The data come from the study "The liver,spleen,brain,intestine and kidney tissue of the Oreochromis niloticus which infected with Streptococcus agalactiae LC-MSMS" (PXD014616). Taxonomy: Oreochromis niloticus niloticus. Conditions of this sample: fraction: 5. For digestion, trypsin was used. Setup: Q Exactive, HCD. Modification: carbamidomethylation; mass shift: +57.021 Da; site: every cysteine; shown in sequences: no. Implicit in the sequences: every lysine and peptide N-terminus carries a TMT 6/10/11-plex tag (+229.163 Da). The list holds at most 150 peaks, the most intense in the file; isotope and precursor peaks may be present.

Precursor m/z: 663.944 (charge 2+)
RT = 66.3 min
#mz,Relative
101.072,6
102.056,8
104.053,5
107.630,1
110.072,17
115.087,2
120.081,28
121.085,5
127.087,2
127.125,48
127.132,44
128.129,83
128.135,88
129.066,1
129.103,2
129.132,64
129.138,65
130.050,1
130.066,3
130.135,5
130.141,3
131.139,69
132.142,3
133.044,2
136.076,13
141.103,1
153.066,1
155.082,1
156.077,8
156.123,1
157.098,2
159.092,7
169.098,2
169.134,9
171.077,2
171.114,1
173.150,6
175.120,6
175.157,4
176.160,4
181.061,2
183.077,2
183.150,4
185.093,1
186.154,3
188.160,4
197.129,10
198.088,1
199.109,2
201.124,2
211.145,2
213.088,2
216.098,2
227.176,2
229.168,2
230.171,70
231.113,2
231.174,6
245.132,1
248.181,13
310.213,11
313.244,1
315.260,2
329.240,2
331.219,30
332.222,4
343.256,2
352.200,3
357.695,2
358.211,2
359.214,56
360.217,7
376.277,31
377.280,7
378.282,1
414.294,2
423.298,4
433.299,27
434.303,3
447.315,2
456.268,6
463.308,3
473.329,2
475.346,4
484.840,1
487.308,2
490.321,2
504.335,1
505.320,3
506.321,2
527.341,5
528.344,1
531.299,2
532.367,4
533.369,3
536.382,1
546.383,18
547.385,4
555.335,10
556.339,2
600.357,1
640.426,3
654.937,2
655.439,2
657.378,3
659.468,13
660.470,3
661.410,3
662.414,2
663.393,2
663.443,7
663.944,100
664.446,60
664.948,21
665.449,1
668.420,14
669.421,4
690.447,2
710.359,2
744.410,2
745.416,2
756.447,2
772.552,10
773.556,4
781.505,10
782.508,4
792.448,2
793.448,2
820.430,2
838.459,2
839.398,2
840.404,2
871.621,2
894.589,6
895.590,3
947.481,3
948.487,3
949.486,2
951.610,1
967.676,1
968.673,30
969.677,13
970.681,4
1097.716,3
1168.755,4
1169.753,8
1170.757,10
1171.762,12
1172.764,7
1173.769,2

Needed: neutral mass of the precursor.
Take the m/z, subtract 1.00728, multiply what remains by 2, and you get 1325.873 Da.

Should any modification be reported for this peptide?
No modification to report.

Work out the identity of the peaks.
immonium E = 102.056, tag reporter = 127.125, tag reporter = 127.132, tag reporter = 128.129, tag reporter = 128.135, tag reporter = 129.132, tag reporter = 129.138, tag reporter = 130.135, tag reporter = 130.141, tag reporter = 131.139, tag reporter isotope = 132.142, internal PV-CO = 169.134, internal LG = 171.114, internal PV = 197.129, internal LL = 227.176, cleaved tag = 230.171, cleaved tag isotope = 231.174, internal PVL = 310.213, a1 = 331.219, a1 isotope = 332.222, b1 = 359.214, b1 isotope = 360.217, y1 = 376.277, y1 isotope = 377.280, y1 2nd isotope = 378.282, internal PVLL = 423.298, y2 = 433.299, y2 isotope = 434.303, b2 = 456.268, y7++ = 484.840, a3 = 527.341, a3 isotope = 528.344, internal PVLLL = 536.382, y3 = 546.383, y3 isotope = 547.385, b3 = 555.335, b3 isotope = 556.339, a4 = 640.426, precursor-H2O++ = 654.937, precursor-H2O++ isotope = 655.439, y4 = 659.468, y4 isotope = 660.470, precursor++ = 663.944, precursor++ isotope = 664.446, precursor++ 2nd isotope = 664.948, precursor++ 3rd isotope = 665.449, b4 = 668.420, b4 isotope = 669.421, y5 = 772.552, y5 isotope = 773.556, b5 = 781.505, b5 isotope = 782.508, y6 = 871.621, b6 = 894.589, b6 isotope = 895.590, b7 = 951.610, y7 = 968.673, y7 isotope = 969.677, y7 2nd isotope = 970.681

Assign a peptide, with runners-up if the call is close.
EPVLLLGK (firm, 99%)

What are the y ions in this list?
y1, y2, y3, y4, y5, y6 and y7.

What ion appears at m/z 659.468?
The ion y4 accounts for m/z 659.468: the last 4 residues (LLGK), charge 1+.

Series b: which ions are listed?
b1, b2, b3, b4, b5, b6 and b7.